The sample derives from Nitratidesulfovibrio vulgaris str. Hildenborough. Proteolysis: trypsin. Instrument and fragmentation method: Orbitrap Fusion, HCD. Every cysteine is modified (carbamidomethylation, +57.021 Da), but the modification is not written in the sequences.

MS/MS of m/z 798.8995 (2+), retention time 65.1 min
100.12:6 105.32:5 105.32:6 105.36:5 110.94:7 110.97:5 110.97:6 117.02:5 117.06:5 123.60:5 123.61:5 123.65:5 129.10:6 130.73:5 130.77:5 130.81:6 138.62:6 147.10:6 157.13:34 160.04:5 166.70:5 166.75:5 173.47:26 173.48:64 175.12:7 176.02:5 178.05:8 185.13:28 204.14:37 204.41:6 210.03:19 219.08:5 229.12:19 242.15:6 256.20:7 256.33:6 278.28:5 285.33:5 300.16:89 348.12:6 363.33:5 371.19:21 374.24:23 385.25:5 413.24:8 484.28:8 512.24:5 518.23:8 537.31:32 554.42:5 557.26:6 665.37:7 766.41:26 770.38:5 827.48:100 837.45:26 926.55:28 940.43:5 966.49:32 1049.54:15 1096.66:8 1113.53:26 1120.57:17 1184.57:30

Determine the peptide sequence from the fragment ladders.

For precursor m/z 798.8995 and charge 2+: neutral mass 1595.784 Da.

y ions: C-terminus first, starting mass water plus a proton (19.018):
y2 204.14: +185.12 = possibly G + K
y4 374.24: +170.10 = possibly A + V, or G + L/I
y5 537.31: +163.07 = Y
y6 665.37: +128.06 = Q
y7 766.41: +101.04 = T
y8 837.45: +71.04 = A
y9 966.49: +129.04 = E
y10 1113.53: +147.04 = M(+15.99)
y11 1184.57: +71.04 = A
From the last y ion up to MH+: 412.22 = an open gap

For the b series, read from the N-terminus and start from a proton (1.007):
b2 185.13: +184.12 = possibly A + L/I
b3 300.16: +115.03 = D
b4 413.24: +113.08 = L/I
b5 484.28: +71.04 = A

Combined: [184.12 Da]DLAM(+15.99)EATQY[170.10 Da][185.12 Da]. These steps give only the mass of each gap. Leu and Ile weigh the same, so both are written L.

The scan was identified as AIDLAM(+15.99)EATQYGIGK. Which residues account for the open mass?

AI accounts for the 184.12 gap (calc. 184.121).
GI accounts for the 170.10 gap (calc. 170.106).
GK accounts for the 185.12 gap (calc. 185.116).
Its calculated mass is 1595.787 Da, and the precursor gives 1595.784.

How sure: high, 99%
Peak annotations:
300.16	b3
204.14	y2
157.13	a2
537.31	y5
966.49	y9
1184.57	y11
185.13	b2
837.45	y8
766.41	y7
1113.53	y10
374.24	y4
229.12	internal ID
1120.57	y11-64
1049.54	y10-64
413.24	b4
484.28	b5
665.37	y6
348.12	internal AM(+15.99)E
129.10	y1-18
219.08	internal AM(+15.99)
385.25	a4